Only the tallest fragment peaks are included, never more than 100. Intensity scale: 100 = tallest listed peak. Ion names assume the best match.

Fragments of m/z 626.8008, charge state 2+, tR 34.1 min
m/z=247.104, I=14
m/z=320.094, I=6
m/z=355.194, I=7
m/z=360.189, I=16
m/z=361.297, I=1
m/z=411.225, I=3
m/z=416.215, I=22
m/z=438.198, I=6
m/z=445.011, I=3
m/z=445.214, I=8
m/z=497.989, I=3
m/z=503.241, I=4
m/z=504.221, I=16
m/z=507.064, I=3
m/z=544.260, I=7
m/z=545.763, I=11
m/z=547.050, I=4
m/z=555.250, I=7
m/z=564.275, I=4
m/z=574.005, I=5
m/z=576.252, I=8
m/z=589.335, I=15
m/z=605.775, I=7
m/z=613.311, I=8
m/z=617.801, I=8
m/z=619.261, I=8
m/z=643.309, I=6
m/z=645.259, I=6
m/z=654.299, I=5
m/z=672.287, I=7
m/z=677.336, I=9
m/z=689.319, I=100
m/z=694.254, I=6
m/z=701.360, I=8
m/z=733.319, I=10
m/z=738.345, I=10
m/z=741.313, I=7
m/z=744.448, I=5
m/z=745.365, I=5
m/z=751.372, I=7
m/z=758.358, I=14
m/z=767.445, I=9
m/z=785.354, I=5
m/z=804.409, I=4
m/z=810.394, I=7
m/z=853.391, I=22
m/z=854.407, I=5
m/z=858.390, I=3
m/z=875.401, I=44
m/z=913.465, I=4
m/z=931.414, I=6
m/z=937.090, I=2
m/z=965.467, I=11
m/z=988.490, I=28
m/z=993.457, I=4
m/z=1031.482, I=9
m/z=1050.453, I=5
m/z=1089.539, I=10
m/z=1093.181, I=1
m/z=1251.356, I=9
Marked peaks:
  416.215 y4
  503.241 y5
  689.319 y6
  875.401 y7
  438.198 y7^2+
  988.490 y8
  1089.539 y9
  564.275 b4
  672.287 y6-NH3
  858.390 y7-NH3
  247.104 b2-H2O
  360.189 b3-H2O
  1031.482 b8-H2O
  617.801 p-H2O^2+
Best match: YTLWWSPDGK
Match confidence: confident, 99%
Close rivals: nothing close
Modified residues: none
Chemical formula: C61H81N13O16
Monoisotopic mass: 1251.5924 Da
Intensity explained: 46%
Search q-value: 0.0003
From protein: dipeptidyl-peptidase IV (PDIGIT_LOCUS1845, A0A9W4XQD6)
Residues: 205-214
Taxon: Periconia digitata
Neutral mass: 1251.587 Da
Order not shown by the fragments: P7-K10

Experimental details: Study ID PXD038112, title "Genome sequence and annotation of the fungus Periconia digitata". The sample under study is from Periconia digitata. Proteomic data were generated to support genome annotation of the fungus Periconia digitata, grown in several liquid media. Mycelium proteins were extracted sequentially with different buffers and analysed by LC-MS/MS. Recorded for this sample: strain: Y3 (CNCM I-4278); material: mycelium. Digestion of the proteins employed trypsin. The experiment used timsTOF Pro as its mass spectrometer.